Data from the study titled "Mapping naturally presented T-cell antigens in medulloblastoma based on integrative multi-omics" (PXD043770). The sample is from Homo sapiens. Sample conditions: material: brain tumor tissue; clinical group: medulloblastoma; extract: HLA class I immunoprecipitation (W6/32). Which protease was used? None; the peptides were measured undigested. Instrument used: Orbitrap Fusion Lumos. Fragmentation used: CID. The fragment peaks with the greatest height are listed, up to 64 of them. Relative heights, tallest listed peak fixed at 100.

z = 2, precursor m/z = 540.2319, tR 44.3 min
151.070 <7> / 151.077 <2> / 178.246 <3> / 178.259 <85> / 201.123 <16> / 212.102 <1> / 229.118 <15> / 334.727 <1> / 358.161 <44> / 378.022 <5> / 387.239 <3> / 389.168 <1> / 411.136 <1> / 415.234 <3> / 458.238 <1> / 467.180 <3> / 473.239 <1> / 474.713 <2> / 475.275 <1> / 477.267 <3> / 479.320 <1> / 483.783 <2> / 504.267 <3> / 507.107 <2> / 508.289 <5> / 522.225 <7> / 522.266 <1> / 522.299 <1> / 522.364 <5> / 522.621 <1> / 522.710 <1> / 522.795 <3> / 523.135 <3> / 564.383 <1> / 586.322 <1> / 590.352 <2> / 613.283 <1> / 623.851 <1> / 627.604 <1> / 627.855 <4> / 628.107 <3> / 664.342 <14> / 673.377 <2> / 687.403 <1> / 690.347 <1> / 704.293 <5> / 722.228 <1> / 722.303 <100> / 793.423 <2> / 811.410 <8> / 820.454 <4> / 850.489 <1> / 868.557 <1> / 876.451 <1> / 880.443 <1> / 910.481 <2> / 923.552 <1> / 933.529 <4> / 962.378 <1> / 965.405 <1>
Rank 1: DLEPGTM[Oxidation]DSV
Certainty: 90%
Other candidates: nothing close
Modified residues: oxidation on M7 | Formula: C43H70N10O20S | Calculated monoisotopic mass: 1078.4489 Da | Mass error: +0.4 ppm | Share of listed intensity explained: 46% | Bonds covered: 4 of 9 | Order not fixed by the main ion series: D1-L2, P4-T6, M7-S9
Annotation: 201.123 = a2 | 229.118 = b2 | 358.161 = b3 | 467.180 = y4 | 613.283 = b6 | 704.293 = y7-H2O | 722.303 = y7 | 962.378 = b9